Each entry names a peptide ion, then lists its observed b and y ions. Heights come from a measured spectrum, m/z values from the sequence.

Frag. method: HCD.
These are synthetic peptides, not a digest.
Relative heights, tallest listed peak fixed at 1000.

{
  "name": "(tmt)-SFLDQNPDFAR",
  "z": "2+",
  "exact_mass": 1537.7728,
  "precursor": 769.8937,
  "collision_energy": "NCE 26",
  "ions": [[175.119, 240, "y1"], [246.156, 50, "y2"], [317.202, 190, "b1"], [393.224, 1000, "y3"], [464.271, 170, "b2"], [508.251, 20, "y4"], [577.355, 170, "b3"], [605.304, 110, "y5"], [692.382, 1000, "b4"], [719.347, 60, "y6"], [820.440, 140, "b5"], [847.406, 750, "y7"], [934.483, 350, "b6"], [962.433, 130, "y8"], [1031.536, 20, "b7"], [1075.517, 100, "y9"], [1146.563, 620, "b8"], [1222.585, 140, "y10"], [1293.631, 60, "b9"], [1364.668, 100, "b10"]]
}

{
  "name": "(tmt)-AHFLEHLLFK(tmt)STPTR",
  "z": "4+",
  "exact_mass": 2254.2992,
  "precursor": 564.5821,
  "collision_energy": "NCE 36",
  "ions": [[175.119, 591, "y1"], [219.637, 91, "b2 2+"], [293.171, 182, "b3 2+"], [301.207, 136, "b1"], [349.713, 91, "b4 2+"], [373.219, 45, "y3"], [414.234, 182, "b5 2+"], [438.266, 545, "b2"], [459.782, 91, "y6 2+"], [476.956, 136, "y10 3+"], [482.764, 455, "b6 2+"], [519.970, 45, "y11 3+"], [533.316, 409, "y7 2+"], [539.306, 182, "b7 2+"], [561.299, 45, "y5"], [565.676, 45, "b10 3+"], [585.335, 318, "b3"], [589.858, 1000, "y8 2+"], [646.400, 727, "y9 2+"], [694.403, 45, "b14 3+"], [698.419, 182, "b4"], [714.930, 273, "y10 2+"], [779.451, 182, "y11 2+"], [827.461, 455, "b5"], [835.993, 91, "y12 2+"]]
}

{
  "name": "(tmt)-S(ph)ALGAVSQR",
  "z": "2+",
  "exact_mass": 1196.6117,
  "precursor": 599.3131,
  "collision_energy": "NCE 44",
  "ions": [[175.119, 1000, "y1"], [303.178, 130, "y2"], [390.210, 140, "y3"], [397.169, 170, "b1"], [468.206, 30, "b2"], [489.278, 110, "y4"], [560.315, 90, "y5"], [581.290, 50, "b3"], [617.337, 340, "y6"], [638.311, 120, "b4"], [709.348, 160, "b5"], [730.421, 210, "y7"], [801.458, 220, "y8"]]
}

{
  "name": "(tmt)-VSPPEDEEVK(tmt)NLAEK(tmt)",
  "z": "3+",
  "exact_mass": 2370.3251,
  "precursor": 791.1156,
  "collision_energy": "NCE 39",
  "ions": [[329.239, 1000, "b1"], [376.276, 470, "y1"], [416.271, 850, "b2"], [505.318, 200, "y2"], [513.323, 30, "b3"], [576.355, 320, "y3"], [580.874, 130, "y6 2+"], [630.408, 150, "y7 2+"], [689.440, 150, "y4"], [694.929, 100, "y8 2+"], [739.419, 60, "b5"], [759.451, 230, "y9 2+"], [784.932, 60, "b10 2+"], [803.482, 220, "y5"], [816.964, 80, "y10 2+"], [841.954, 90, "b11 2+"], [854.446, 160, "b6"], [881.485, 30, "y11 2+"], [898.496, 40, "b12 2+"], [930.012, 180, "y12 2+"], [934.014, 40, "b13 2+"], [978.538, 340, "y13 2+"], [983.488, 40, "b7"], [998.536, 40, "b14 2+"], [1022.054, 160, "y14 2+"], [1112.531, 70, "b8"], [1160.740, 40, "y6"], [1211.599, 20, "b9"], [1259.809, 20, "y7"]]
}

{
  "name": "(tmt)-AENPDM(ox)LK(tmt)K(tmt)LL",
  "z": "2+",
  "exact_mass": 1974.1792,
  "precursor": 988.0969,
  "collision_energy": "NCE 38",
  "ions": [[301.207, 520, "b1"], [430.250, 1000, "b2"], [536.897, 30, "y5 2+"], [544.293, 1000, "b3"], [602.444, 260, "y3"], [610.414, 80, "y6 2+"], [641.346, 140, "b4"], [687.379, 30, "b8 2+"], [716.454, 70, "y8 2+"], [756.373, 760, "b5"], [773.476, 30, "y9 2+"], [866.008, 130, "b9 2+"], [922.550, 140, "b10 2+"], [959.702, 250, "y4"], [1072.786, 160, "y5"], [1431.901, 70, "y8"]]
}

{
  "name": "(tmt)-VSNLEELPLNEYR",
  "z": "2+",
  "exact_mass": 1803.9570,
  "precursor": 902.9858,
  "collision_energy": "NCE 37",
  "ions": [[175.119, 440, "y1"], [329.239, 590, "b1"], [338.182, 750, "y2"], [416.271, 260, "b2"], [467.225, 70, "y3"], [530.314, 450, "b3"], [581.268, 90, "y4"], [643.398, 290, "b4"], [694.352, 40, "y5"], [772.440, 450, "b5"], [791.405, 480, "y6"], [901.483, 1000, "b6"], [904.489, 400, "y7"], [1014.567, 590, "b7"], [1033.531, 260, "y8"], [1111.620, 30, "b8"], [1162.574, 200, "y9"], [1224.704, 50, "b9"], [1275.658, 130, "y10"], [1338.747, 30, "b10"], [1389.701, 100, "y11"], [1467.789, 40, "b11"], [1476.733, 430, "y12"], [1630.853, 90, "b12"]]
}

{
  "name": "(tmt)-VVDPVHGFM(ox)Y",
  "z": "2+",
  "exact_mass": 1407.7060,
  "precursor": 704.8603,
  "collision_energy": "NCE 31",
  "ions": [[329.117, 160, "y2"], [329.239, 90, "b1"], [428.307, 80, "b2"], [438.761, 310, "b6 2+"], [467.271, 770, "b7 2+"], [476.185, 40, "y3"], [533.206, 30, "y4"], [540.806, 320, "b8 2+"], [543.334, 1000, "b3"], [614.323, 290, "b9 2+"], [640.387, 110, "b4"], [670.265, 200, "y5"], [739.455, 680, "b5"], [866.387, 130, "y7"], [876.514, 180, "b6"], [933.536, 50, "b7"], [1080.604, 20, "b8"]]
}

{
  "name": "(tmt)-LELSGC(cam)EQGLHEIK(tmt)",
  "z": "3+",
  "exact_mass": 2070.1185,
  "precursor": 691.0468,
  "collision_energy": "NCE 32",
  "ions": [[343.254, 100, "b1"], [376.276, 530, "y1"], [378.234, 940, "y4 2+"], [434.776, 100, "y5 2+"], [463.287, 160, "y6 2+"], [472.297, 180, "b2"], [489.360, 820, "y2"], [527.316, 90, "y7 2+"], [585.381, 170, "b3"], [591.838, 30, "y8 2+"], [618.402, 1000, "y3"], [671.853, 20, "y9 2+"], [672.413, 190, "b4"], [700.364, 50, "y10 2+"], [727.369, 400, "b11 2+"], [729.434, 220, "b5"], [743.880, 80, "y11 2+"], [755.461, 810, "y4"], [791.890, 450, "b12 2+"], [800.422, 90, "y12 2+"], [848.432, 110, "b13 2+"], [864.943, 100, "y13 2+"], [868.545, 80, "y5"], [889.465, 270, "b6"], [925.567, 210, "y6"], [1018.508, 330, "b7"], [1053.625, 30, "y7"], [1146.566, 160, "b8"], [1182.668, 20, "y8"], [1203.588, 470, "b9"], [1316.672, 420, "b10"], [1399.720, 20, "y10"], [1486.752, 10, "y11"]]
}